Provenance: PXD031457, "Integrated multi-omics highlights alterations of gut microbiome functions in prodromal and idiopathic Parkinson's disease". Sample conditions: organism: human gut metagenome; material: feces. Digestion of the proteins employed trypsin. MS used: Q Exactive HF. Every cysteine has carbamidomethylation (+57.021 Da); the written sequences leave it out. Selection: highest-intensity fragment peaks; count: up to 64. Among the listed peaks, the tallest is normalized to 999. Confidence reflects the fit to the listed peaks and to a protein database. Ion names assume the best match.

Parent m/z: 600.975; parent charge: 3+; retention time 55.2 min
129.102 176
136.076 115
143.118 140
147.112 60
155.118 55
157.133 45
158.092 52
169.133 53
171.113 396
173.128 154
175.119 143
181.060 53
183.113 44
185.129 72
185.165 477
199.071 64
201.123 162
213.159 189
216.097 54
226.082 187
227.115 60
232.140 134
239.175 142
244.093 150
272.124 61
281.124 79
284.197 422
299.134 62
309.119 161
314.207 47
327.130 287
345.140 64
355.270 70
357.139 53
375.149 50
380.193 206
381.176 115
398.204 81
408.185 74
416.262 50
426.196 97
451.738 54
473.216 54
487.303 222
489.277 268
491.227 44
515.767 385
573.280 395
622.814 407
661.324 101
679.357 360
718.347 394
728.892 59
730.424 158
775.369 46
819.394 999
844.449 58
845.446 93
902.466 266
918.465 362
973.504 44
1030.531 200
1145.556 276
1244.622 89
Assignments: 157.13 int. AI-CO; 158.09 y1-NH3; 173.13 int. TV-CO; 175.12 y1; 183.11 int. TV-H2O; 185.13 int. AI; 185.17 int. VI-CO; 201.12 int. TV; 213.16 int. VI; 216.10 a2; 226.08 b2-H2O; 232.14 y2; 244.09 b2; 272.12 int. VDG; 314.21 int. TVI; 327.13 b3-H2O; 345.14 b3; 416.26 y4; 426.20 b4-H2O; 451.74 y9²⁺; 487.30 y5; 515.77 y11²⁺; 573.28 y12²⁺; 622.81 y13²⁺; 679.36 y14²⁺; 728.89 y15²⁺; 730.42 y7; 845.45 y8; 902.47 y9; 973.50 y10; 1030.53 y11; 1145.56 y12; 1244.62 y13
Rank 1: ENTVIVDGAGDKDAIAGR (99%)
PTMs: none
Theoretical neutral mass: 1799.9014 Da
Bond coverage: 14 of 17
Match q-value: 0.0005
Order taken from the database: E1-N2, K12-D13, I15-A16